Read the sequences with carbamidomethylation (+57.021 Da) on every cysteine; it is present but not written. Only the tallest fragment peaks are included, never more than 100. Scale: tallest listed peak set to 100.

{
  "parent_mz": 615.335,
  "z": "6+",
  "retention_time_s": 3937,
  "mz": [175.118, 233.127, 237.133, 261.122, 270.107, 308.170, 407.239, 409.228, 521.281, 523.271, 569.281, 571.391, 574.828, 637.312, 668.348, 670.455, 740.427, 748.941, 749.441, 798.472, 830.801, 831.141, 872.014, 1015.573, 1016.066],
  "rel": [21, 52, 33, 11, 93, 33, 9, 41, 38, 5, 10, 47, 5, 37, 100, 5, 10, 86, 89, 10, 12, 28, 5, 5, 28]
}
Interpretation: VHAVNFPGDPYPIHIDATFVPLRPGLIINNPHR
Confidence: probable, 90%
Elemental formula: C172H260N48O43; Calculated monoisotopic mass: 3685.9634 Da; Backbone bonds with an ion: 13 of 32; Order taken from the database: V1-H2, P7-Y11, P12-T18, P21-I28, P31-H32
Identified fragments: 175.12 -> y1, 409.23 -> y3, 523.27 -> y4, 637.31 -> y5, 748.94 -> y13++, 798.47 -> y14++, 872.01 -> y15++, 830.80 -> y22+++, 237.13 -> b2, 308.17 -> b3, 407.24 -> b4, 521.28 -> b5, 668.35 -> b6, 740.43 -> y13-NH3++, 233.13 -> int PY-CO, 261.12 -> int PY, 270.11 -> int PGD, 749.44 -> y13++ 13C, 831.14 -> y22+++ 13C

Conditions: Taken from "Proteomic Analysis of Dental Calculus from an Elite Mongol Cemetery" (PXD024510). Recorded for this sample: organism: Homo sapiens; material: dental calculus (archaeological); extract: SP3 protein extraction, trypsin digest. The peptides come from proteins digested with trypsin. Acquisition was done on Q Exactive.